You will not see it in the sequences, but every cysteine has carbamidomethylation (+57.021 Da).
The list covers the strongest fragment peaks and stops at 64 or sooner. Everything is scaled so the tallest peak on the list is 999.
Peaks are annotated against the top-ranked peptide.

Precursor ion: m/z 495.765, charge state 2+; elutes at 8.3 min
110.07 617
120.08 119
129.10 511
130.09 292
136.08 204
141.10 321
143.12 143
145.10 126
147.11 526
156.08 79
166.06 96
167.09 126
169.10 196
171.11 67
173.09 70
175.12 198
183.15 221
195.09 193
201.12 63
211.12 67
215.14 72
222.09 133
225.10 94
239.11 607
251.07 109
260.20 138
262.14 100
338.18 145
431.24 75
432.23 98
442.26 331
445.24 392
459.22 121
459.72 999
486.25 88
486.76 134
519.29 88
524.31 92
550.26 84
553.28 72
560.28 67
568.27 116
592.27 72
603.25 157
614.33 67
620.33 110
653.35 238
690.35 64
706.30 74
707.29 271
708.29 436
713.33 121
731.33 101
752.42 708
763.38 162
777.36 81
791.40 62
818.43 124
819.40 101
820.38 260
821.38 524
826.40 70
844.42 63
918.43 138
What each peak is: H immonium 110.07, y1-H2O 129.10, y1-NH3 130.09, Y immonium 136.08, y1 147.11, a2 211.12, b2 239.11, y2 260.20, b3 338.18, y7^2 445.24, precursor-H2O^2 486.76, y4 524.31, b5-H2O 550.26, b5 568.27, y5 653.35, b6-H2O 713.33, b6 731.33, y6 752.42, b7-H2O 826.40, b7 844.42
Leading candidate: THVETYLK, almost certain
Modified residues: none; Molecular formula: C45H71N11O14; Calculated monoisotopic mass: 989.5182 Da; Intensity explained: 42%; Order not fixed by the main ion series: none

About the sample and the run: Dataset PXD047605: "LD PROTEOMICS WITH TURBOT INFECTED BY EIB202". Species: Scophthalmus maximus. The sample: material: liver lipid droplets; time: 48 hours post-injection; treatment: PBS injection (control). Cleaved with trypsin. Tandem mass spectra were obtained on Q Exactive HF by means of HCD fragmentation.